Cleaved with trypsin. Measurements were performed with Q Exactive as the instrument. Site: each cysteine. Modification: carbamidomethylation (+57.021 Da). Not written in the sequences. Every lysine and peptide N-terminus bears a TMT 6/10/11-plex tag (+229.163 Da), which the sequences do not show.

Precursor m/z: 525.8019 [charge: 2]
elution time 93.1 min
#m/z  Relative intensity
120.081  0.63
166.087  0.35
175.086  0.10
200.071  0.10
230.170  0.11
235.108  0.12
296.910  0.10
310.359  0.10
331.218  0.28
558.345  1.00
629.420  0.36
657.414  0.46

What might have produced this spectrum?
1) TIGGVLDF [99%]

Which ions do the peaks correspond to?
166.087 = y1 +F | 331.218 = b1 +T | 558.345 = b4 +IGG | 657.414 = b5 +V | 629.420 = a5 | 120.081 = imm(F) | 230.170 = tag ion

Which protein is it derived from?
Sucrase-isomaltase, intestinal (si, A0AC58HWA7), residues 304 to 311.

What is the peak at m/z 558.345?
m/z 558.345, ion b4, the first 4 residues (TIGG), charge 1+.

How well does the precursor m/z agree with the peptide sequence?
Error -6.4 ppm vs. calculated m/z 525.8053.

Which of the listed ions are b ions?
b1, b4 and b5.